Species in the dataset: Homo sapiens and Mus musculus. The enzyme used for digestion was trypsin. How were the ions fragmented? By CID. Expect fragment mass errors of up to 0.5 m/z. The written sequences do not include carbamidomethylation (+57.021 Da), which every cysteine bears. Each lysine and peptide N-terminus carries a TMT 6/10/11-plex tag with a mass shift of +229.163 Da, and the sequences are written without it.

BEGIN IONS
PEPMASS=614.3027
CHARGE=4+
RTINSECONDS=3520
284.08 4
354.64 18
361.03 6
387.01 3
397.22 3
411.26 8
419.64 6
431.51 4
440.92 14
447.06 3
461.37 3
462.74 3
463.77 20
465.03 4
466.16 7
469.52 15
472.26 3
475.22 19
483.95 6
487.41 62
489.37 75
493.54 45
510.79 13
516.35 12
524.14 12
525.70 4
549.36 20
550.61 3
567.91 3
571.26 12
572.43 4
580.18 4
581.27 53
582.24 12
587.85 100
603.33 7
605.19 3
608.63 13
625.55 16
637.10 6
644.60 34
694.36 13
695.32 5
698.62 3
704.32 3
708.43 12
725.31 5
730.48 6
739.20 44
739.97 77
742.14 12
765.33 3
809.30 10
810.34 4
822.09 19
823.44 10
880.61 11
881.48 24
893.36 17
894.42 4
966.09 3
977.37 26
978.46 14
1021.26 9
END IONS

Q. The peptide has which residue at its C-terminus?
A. R, arginine.

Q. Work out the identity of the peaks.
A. 524.14 y_4+ | 581.27 y_5+ | 694.36 y_6+ | 809.30 y_7+ | 880.61 y_8+ | 440.92 y_8++ | 977.37 y_9+ | 489.37 y_9++ | 893.36 y_16++ | 739.20 b_10++ | 493.54 b_10+++ | 823.44 b_12++ | 549.36 b_12+++ | 587.85 b_13+++ | 625.55 b_14+++ | 966.09 b_15++ | 644.60 b_15+++ | 516.35 b_6++ or y_10-NH3++ | 582.24 y_5+ isotope | 695.32 y_6+ isotope | 810.34 y_7+ isotope | 978.46 y_9+ isotope

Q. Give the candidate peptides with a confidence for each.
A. RPWPQHQCSAPADLGYEGR (prob. 99%)

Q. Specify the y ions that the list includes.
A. y4, y5, y6, y7, y8, y9 and y16.